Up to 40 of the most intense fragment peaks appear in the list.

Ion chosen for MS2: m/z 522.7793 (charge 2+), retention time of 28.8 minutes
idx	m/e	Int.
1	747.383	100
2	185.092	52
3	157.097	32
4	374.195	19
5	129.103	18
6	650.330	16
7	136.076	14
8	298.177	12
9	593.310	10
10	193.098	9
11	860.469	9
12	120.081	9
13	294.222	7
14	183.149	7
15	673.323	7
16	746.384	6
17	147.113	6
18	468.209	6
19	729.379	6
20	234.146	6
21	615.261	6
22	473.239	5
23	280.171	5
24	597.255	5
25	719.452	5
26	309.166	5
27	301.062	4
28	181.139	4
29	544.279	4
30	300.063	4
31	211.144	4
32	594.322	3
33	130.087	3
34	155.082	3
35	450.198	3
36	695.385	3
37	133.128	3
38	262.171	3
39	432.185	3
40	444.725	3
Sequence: SPLPGPSEEK(+4.03) - favoured
What each peak is: 593.310 = y5, 650.330 = y6, 747.383 = y7, 374.195 = y7(2+), 860.469 = y8, 185.092 = b2, 298.177 = b3, 133.128 = y1-H2O, 262.171 = y2-H2O, 729.379 = y7-H2O, 157.097 = a2, 155.082 = int PG, 183.149 = int PL-CO, 211.144 = int PL, 468.209 = int PGPSE, 597.255 = int PGPSEE

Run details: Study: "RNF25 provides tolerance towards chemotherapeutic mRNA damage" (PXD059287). Organism(s): Homo sapiens. Sample details: strain: HAP1; material: cells; dose: 5 µM; time: 4 hours; extract: diGly (ubiquitin remnant) peptide enrichment. Cleaved with trypsin. Instrument: Q Exactive Plus (fragmentation by HCD).